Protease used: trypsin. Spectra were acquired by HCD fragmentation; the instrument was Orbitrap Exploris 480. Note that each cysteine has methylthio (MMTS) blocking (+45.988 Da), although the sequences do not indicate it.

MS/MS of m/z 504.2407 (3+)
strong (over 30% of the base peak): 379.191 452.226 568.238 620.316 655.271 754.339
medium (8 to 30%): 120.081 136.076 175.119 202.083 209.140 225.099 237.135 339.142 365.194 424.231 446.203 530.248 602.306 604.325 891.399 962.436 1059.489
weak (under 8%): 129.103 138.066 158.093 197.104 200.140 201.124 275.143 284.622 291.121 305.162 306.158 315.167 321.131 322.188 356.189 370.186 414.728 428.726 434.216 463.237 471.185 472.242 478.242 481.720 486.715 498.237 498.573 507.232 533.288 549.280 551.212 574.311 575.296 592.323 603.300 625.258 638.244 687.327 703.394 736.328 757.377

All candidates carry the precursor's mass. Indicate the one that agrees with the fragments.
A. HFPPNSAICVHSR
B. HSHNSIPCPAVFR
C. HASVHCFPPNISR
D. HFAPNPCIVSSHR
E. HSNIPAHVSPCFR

Choice E (HSNIPAHVSPCFR).

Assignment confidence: very strong
Fragment ions: y1 +R 175.119; y2 +F 322.188; y3 +C 471.185; y4 +P 568.238; y4²⁺ 284.622; y5 +S 655.271; y6 +V 754.339; y7 +H 891.399; y7²⁺ 446.203; y8 +A 962.436; y8²⁺ 481.720; y9 +P 1059.489; y9²⁺ 530.248; y12²⁺ +SNI 687.327; b2 +HS 225.099; b3 +N 339.142; b4 +I 452.226; b5 +P 549.280; b5²⁺ 275.143; b6 +A 620.316; b7 +H 757.377; b7²⁺ 379.191; b8²⁺ +V 428.726; b9²⁺ +S 472.242; y1-NH3 158.093; y2-NH3 305.162; y4-NH3 551.212; y5-NH3 638.244; y6-H2O 736.328; b3-H2O 321.131; b4-H2O 434.216; b6-H2O 602.306; b7-H2O²⁺ 370.186; b9-H2O²⁺ 463.237; a2 197.104; a4 424.231; a6 592.323; prec-H2O³⁺ 498.237; int SN 202.083; int HV-CO 209.140; int HV 237.135; int PAH 306.158; int SNI 315.167; imm(F) 120.081; prec-H2O³⁺+i 498.573